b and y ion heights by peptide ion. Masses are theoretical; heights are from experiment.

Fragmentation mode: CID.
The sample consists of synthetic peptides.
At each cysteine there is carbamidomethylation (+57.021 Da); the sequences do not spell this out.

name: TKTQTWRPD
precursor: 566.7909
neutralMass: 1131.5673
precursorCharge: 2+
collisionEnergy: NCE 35
m/e,rel_int,Annotation
230.132,0.256,b4^2+
230.150,0.256,b2
231.098,0.125,y2
287.143,0.008,y4^2+
331.198,0.058,b3
337.666,0.001,y5^2+
373.695,0.001,b6^2+
387.199,0.114,y3
401.696,0.005,y6^2+
451.746,0.077,b7^2+
452.220,0.077,y7^2+
459.256,0.033,b4
500.272,0.050,b8^2+
516.267,0.100,y8^2+
560.304,0.011,b5
573.278,0.077,y4
674.326,0.237,y5
746.383,0.045,b6
802.384,0.229,y6
902.484,0.242,b7
903.432,1.000,y7
999.537,0.001,b8
1031.527,0.001,y8

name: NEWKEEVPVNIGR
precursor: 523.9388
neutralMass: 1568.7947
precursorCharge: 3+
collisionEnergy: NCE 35
m/e,rel_int,Annotation
173.116,0.001,y3^2+
175.119,0.004,y1
232.140,0.008,y2
244.093,0.034,b2
328.198,1.000,y6^2+
344.158,0.002,b5^2+
345.224,0.017,y3
377.732,0.015,y7^2+
408.680,0.027,b6^2+
430.172,0.020,b3
442.253,0.005,y8^2+
458.214,0.482,b7^2+
459.267,0.234,y4
506.740,0.070,b8^2+
506.775,0.070,y9^2+
556.275,0.048,b9^2+
558.267,0.046,b4
558.336,0.046,y5
570.822,0.014,y10^2+
613.296,0.009,b10^2+
655.389,0.422,y6
663.862,0.212,y11^2+
669.838,0.014,b11^2+
687.310,0.006,b5
698.349,0.004,b12^2+
728.383,0.006,y12^2+
754.457,0.002,y7
816.352,0.071,b6
915.421,0.369,b7
1012.473,0.001,b8
1012.542,0.001,y9
1111.542,0.001,b9

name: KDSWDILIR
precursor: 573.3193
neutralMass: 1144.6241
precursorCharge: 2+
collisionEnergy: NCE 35
m/e,rel_int,Annotation
175.119,0.089,y1
244.129,0.090,b2
259.124,0.004,b4^2+
288.203,0.094,y2
315.203,0.005,y5^2+
331.161,0.037,b3
373.179,0.009,b6^2+
401.287,0.151,y3
408.242,0.009,y6^2+
451.758,0.011,y7^2+
486.263,0.033,b8^2+
509.272,0.038,y8^2+
514.371,0.605,y4
517.241,0.121,b4
629.398,0.322,y5
632.267,0.270,b5
745.352,0.058,b6
815.477,0.206,y6
858.436,0.080,b7
902.509,0.674,y7
971.520,0.122,b8
1017.536,1.000,y8

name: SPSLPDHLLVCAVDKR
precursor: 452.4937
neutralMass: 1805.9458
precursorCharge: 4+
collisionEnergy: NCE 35
m/e,rel_int,Annotation
140.085,0.002,y3^3+
152.111,0.054,y2^2+
173.108,0.181,y4^3+
175.119,0.026,y1
185.092,0.390,b2
250.131,0.003,y6^3+
259.158,0.013,y4^2+
272.124,0.027,b3
294.677,0.011,y5^2+
303.214,0.231,y2
320.848,0.004,y8^3+
367.677,0.146,b7^2+
374.692,0.053,y6^2+
385.208,0.060,b4
404.229,0.292,y10^3+
418.241,0.069,y3
424.219,0.229,b8^2+
424.226,0.229,y7^2+
442.571,0.014,y11^3+
512.617,0.420,y13^3+
517.309,0.049,y4
530.295,0.078,b10^2+
537.310,0.186,y9^2+
544.952,0.101,b15^3+
573.979,0.156,y15^3+
588.346,0.042,y5
597.288,0.038,b6
605.840,0.052,y10^2+
610.311,0.015,b11^2+
645.829,0.030,b12^2+
663.353,0.061,y11^2+
695.363,0.011,b13^2+
711.880,1.000,y12^2+
734.347,0.039,b7
748.377,0.037,y6
752.877,0.049,b14^2+
768.422,0.012,y13^2+
811.938,0.010,y14^2+
816.924,0.011,b15^2+
847.431,0.009,b8
847.445,0.009,y7
860.464,0.001,y15^2+
960.515,0.006,b9
960.530,0.006,y8
1059.583,0.005,b10
1073.614,0.001,y9

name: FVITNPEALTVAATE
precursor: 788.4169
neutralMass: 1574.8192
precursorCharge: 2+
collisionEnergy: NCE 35
m/e,rel_int,Annotation
247.144,0.061,b2
249.108,0.169,y2
320.145,0.081,y3
360.228,0.086,b3
391.182,0.270,y4
461.276,0.111,b4
490.251,0.176,y5
575.319,0.564,b5
591.298,0.843,y6
672.372,0.021,b6
704.383,0.299,y7
775.420,0.081,y8
801.414,0.061,b7
872.451,0.310,b8
904.462,0.016,y9
985.535,1.000,b9
1001.515,0.721,y10
1086.583,0.247,b10
1115.558,0.131,y11
1185.651,0.640,b11
1216.606,0.095,y12
1256.688,0.216,b12
1327.726,0.417,b13
1329.690,0.066,y13
1428.758,0.025,y14
1428.773,0.025,b14

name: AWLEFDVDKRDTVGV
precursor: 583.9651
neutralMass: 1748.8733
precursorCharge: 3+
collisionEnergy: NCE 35
m/e,rel_int,Annotation
175.108,0.001,y2
258.124,0.102,b2
274.176,0.001,y3
371.208,0.017,b3
375.224,0.001,y4
387.727,0.015,y7^2+
445.241,0.002,y8^2+
494.775,0.014,y9^2+
500.250,0.008,b4
552.288,0.011,y10^2+
552.772,0.011,b9^2+
625.822,0.057,y11^2+
630.822,0.001,b10^2+
646.352,0.001,y6
647.319,0.002,b5
688.336,0.003,b11^2+
690.344,0.196,y12^2+
738.859,0.006,b12^2+
746.886,1.000,y13^2+
762.346,0.003,b6
774.447,0.005,y7
788.394,0.023,b13^2+
816.904,0.019,b14^2+
839.925,0.020,y14^2+
861.414,0.001,b7
889.474,0.001,y8
976.441,0.003,b8
988.542,0.001,y9
1103.569,0.001,y10

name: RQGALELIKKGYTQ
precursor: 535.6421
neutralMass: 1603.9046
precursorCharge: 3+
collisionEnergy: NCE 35
m/e,rel_int,Annotation
207.116,0.003,b4^2+
248.124,0.048,y2
263.658,0.003,b5^2+
285.167,0.005,b2
328.180,0.028,b6^2+
342.188,0.011,b3
362.703,0.046,y6^2+
384.722,0.076,b7^2+
411.187,0.011,y3
413.226,0.083,b4
419.245,0.064,y7^2+
441.264,0.017,b8^2+
468.209,0.021,y4
475.787,0.292,y8^2+
505.311,0.006,b9^2+
526.310,0.113,b5
540.308,0.009,y9^2+
569.359,0.042,b10^2+
596.304,0.147,y5
597.870,0.081,b11^2+
632.369,0.009,y11^2+
655.352,0.508,b6
660.880,0.017,y12^2+
679.401,0.143,b12^2+
724.399,0.312,y6
729.925,1.000,b13^2+
768.436,0.288,b7
837.483,0.130,y7
881.520,0.212,b8
950.567,0.036,y8
1009.615,0.036,b9
1079.609,0.007,y9
1137.710,0.002,b10
1192.694,0.001,y10
1194.732,0.001,b11
1320.752,0.001,y12